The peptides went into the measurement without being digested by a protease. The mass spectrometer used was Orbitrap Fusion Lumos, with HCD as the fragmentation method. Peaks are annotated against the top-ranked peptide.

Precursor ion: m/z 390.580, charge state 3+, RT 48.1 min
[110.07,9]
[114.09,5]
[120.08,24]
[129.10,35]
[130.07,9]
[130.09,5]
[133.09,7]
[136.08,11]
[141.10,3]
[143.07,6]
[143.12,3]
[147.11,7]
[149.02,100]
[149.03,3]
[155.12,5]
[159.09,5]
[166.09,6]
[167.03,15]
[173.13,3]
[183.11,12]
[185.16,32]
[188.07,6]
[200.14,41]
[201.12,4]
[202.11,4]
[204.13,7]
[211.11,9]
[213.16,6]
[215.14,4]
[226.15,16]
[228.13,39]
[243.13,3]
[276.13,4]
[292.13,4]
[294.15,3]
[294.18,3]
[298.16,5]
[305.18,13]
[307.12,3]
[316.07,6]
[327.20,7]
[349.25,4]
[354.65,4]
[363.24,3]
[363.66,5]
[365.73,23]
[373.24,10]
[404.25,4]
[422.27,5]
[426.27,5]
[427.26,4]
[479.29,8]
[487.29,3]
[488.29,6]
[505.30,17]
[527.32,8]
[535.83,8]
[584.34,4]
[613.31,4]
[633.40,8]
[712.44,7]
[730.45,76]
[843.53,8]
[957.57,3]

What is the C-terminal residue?
It is lysine (K).

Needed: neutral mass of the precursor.
With 1.00728 as the proton mass, (m/z − 1.00728) × 3 = 1168.718 Da.

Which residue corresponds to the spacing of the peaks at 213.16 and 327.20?
The spacing comes out at 114.04. That corresponds to asparagine (N), residue mass 114.04.

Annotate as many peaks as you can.
730.45 [y7], 129.10 [y1-H2O], 185.16 [a2], 365.73 [y7++], 505.30 [y5], 305.18 [y3], 633.40 [y6], 535.83 [y10++], 479.29 [y9++], 843.53 [y8], 527.32 [y10-NH3++], 204.13 [y2], 712.44 [y7-H2O], 327.20 [b3], 147.11 [y1], 213.16 [b2], 130.09 [y1-NH3], 422.27 [y8++], 426.27 [int PKTV], 584.34 [int PKTVTG], 404.25 [y4], 957.57 [y9], 487.29 [y5-H2O]

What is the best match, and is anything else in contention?
VLNLPKTVTGK (very high, 99%)

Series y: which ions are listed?
y1, y2, y3, y4, y5, y6, y7, y8, y9 and y10.